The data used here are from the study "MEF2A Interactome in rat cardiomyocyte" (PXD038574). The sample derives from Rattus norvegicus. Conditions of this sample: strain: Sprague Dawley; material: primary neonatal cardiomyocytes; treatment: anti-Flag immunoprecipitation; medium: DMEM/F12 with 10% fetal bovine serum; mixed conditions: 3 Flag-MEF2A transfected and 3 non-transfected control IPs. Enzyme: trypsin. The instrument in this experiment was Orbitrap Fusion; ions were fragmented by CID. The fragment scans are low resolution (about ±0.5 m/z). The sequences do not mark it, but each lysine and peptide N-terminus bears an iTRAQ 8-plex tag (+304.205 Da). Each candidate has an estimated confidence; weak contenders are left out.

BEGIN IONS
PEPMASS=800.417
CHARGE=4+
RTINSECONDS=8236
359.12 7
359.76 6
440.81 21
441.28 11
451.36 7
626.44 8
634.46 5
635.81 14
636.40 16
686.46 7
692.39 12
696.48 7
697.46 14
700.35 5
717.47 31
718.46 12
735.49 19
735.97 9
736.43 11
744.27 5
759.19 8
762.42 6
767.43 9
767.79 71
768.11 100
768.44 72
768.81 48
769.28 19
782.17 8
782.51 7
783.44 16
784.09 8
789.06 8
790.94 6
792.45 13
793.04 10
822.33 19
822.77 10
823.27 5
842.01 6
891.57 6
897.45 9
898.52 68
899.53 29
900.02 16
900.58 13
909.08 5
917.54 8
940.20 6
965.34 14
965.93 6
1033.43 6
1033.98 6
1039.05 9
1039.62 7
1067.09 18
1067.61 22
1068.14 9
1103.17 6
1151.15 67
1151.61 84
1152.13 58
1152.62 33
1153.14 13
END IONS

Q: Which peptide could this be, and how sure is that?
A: {"TDITYPAGFMDVISIDKTGENFR": "99%"}

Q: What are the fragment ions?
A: 634.46 -> b3; 635.81 -> y8^2 or b9^2; 717.47 -> b4-H2O; 718.46 -> b4-H2O M+1; 735.49 -> b4; 768.11 -> y18^3; 783.44 -> y11-H2O^2; 792.45 -> y11^2; 822.33 -> y19^3; 842.01 -> y12^2; 898.52 -> b5; 965.34 -> y14^2 or b15^2; 1067.09 -> y16^2; 1151.15 -> y18^2

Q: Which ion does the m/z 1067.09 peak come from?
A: The peak at m/z 1067.09 is assigned to y16^2, which represents the last 16 residues (GFMDVISIDKTGENFR), charge 2+.

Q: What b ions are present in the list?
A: b3, b4 and b5.